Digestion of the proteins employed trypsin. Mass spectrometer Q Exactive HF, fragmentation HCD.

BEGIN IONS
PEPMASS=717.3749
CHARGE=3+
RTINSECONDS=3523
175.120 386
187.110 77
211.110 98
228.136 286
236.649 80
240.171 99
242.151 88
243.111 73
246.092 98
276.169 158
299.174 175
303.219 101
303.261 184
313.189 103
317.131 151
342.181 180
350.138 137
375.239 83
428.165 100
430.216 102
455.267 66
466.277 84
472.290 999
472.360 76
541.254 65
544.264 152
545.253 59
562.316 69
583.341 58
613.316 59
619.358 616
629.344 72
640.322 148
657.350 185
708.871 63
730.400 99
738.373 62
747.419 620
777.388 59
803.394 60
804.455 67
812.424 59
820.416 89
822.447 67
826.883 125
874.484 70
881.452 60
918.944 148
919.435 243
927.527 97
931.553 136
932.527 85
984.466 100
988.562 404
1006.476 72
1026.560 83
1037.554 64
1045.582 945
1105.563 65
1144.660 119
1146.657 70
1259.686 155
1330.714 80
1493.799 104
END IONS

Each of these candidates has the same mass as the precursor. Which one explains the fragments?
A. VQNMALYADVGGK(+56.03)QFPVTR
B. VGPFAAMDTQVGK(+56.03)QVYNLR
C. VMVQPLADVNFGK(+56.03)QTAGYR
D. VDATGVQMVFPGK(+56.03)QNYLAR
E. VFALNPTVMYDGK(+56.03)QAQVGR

A = VQNMALYADVGGK(+56.03)QFPVTR.

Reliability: 0.90
Peaks accounted for: 175.120: y1; 211.110: b2-NH3; 228.136: b2; 236.649: y4 2+; 242.151: int. GK(+56.03); 243.111: int. QN; 246.092: int. NM; 276.169: y2; 299.174: int. GGK(+56.03); 313.189: int. K(+56.03)Q; 317.131: int. NMA; 342.181: b3; 350.138: int. YAD; 375.239: y3; 430.216: int. NMAL; 455.267: y4-NH3; 466.277: y7 2+; 472.290: y4; 544.264: b5; 619.358: y5; 640.322: b6-NH3; 657.350: b6; 730.400: y6-NH3; 738.373: y13-H2O 2+; 747.419: y6; 803.394: b7-NH3; 820.416: b7; 931.553: y7; 988.562: y8; 1006.476: b9; 1045.582: y9; 1105.563: b10; 1144.660: y10; 1259.686: y11; 1330.714: y12; 1493.799: y13